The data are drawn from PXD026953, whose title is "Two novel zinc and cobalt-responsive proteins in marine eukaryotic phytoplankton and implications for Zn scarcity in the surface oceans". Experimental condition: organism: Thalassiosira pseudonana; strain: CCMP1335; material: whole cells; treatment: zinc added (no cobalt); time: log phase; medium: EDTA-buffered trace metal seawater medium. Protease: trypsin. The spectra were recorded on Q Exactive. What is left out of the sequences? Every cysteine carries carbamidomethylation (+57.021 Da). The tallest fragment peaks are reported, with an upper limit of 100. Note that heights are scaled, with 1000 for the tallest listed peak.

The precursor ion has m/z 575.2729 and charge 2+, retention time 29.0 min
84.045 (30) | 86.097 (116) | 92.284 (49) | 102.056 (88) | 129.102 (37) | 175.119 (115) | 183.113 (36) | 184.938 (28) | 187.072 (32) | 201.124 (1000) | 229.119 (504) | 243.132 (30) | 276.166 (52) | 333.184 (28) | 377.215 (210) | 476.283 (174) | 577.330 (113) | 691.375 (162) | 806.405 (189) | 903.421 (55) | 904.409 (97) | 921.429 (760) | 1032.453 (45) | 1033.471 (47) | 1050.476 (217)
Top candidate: VEDDNTVTTR
Confidence in the match: very strong, 99%
Other contenders: n/a
Molecular formula: C45H76N14O21; Theoretical neutral mass: 1148.5309 Da; Intensity explained: 90%; Source protein: Transmembrane 9 superfamily member (THAPSDRAFT_24735, B8CBW0)
Peak labels: 175.119: y1, 276.166: y2, 377.215: y3, 476.283: y4, 577.330: y5, 691.375: y6, 806.405: y7, 921.429: y8, 1050.476: y9, 229.119: b2, 903.421: y8-H2O, 904.409: y8-NH3, 1032.453: y9-H2O, 201.124: a2, 84.045: E-H2O immonium, 102.056: E immonium